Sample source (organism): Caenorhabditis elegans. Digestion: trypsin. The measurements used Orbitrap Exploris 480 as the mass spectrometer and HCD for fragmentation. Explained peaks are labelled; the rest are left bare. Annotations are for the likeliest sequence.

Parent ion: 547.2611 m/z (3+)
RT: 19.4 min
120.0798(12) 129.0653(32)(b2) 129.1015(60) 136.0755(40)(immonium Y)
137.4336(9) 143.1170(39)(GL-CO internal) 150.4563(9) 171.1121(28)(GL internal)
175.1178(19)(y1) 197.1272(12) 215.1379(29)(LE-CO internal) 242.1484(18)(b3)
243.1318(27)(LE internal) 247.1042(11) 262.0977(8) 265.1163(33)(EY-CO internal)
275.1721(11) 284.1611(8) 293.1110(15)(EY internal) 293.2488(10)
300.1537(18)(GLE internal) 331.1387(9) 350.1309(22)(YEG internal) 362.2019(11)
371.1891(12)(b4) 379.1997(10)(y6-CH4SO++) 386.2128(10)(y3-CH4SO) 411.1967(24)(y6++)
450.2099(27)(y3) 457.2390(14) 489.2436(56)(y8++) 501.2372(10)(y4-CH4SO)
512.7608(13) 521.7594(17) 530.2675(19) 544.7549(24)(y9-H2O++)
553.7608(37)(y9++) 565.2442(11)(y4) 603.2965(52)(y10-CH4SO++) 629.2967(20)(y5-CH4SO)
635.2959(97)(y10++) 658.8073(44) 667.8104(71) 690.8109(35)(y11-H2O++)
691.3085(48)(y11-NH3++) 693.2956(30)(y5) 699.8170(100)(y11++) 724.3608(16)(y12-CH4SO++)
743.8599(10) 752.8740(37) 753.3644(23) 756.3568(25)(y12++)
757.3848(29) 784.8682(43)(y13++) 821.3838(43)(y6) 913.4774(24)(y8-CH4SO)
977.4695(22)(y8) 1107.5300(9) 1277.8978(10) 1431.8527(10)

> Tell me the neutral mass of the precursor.
Taking the proton mass 1.00728 off the m/z and then multiplying by 3 gives 1638.761 Da.

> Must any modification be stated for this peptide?
Yes: oxidation on M13.

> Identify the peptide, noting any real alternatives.
AGLEYEGVKQDQM(ox)R - almost certain